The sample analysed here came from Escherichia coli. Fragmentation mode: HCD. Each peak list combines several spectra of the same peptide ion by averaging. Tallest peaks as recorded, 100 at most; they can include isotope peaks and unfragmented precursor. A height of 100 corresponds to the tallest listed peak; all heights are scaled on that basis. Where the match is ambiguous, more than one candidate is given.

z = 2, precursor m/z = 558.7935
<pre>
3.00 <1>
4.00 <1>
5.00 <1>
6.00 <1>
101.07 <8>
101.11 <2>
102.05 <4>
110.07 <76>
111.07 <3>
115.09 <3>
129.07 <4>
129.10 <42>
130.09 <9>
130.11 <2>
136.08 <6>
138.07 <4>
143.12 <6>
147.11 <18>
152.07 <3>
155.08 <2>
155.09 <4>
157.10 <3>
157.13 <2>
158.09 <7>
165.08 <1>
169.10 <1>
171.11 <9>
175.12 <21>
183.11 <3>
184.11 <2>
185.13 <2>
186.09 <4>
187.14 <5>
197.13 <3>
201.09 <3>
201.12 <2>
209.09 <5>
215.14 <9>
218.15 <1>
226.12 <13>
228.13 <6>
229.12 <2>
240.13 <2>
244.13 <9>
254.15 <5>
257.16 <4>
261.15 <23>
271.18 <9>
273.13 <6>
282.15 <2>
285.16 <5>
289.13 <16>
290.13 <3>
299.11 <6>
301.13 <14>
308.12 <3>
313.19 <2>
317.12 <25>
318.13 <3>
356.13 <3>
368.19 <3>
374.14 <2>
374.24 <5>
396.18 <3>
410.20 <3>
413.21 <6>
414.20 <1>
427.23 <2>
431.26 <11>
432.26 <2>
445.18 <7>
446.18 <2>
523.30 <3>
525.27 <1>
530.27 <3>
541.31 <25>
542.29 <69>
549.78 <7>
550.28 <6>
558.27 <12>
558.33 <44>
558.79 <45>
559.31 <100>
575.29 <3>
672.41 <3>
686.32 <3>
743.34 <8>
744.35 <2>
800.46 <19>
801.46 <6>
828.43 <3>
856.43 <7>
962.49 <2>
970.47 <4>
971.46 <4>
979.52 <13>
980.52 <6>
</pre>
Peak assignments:
mz,ion
147.11,y1
261.15,y2
374.24,y3
431.26,y4
672.41,y6
800.46,y8
979.52,y9
317.12,b2
374.14,b3
445.18,b4
686.32,b6
743.34,b7
856.43,b8
970.47,b9
129.10,y1-H2O
130.09,y1-NH3
244.13,y2-NH3
542.29,y5-NH3
962.49,y9-NH3
299.11,b2-H2O
356.13,b3-H2O
289.13,a2
828.43,a8
549.78,p-H2O++
558.79,p++
129.07,int GA
143.12,int GL-CO
157.13,int AL-CO
158.09,int QG-CO
171.11,int GL
185.13,int AL
186.09,int QG
228.13,int LN
285.16,int GLN
308.12,int Y[Oxidation]GA
313.19,int ALQ
413.21,int QGLN
101.07,Q immonium
101.11,K immonium
110.07,H immonium
136.08,Y immonium
111.07,H immonium M+1
130.11,y1-H2O M+1
290.13,a2 M+1
318.13,b2 M+1
432.26,y4 M+1
446.18,b4 M+1
550.28,p-H2O++ M+1
744.35,b7 M+1
801.46,y8 M+1
971.46,b9 M+1
980.52,y9 M+1
Peptide candidates: {"HY[Oxidation]GALQGLNK": "almost certain"}
Mods: oxidation on Y2
Explained intensity: 62%
From protein: 2,3-bisphosphoglycerate-dependent phosphoglycerate mutase (gpmA, P62707)
Location: 91-100
Residues whose order the peaks leave open: L5-Q6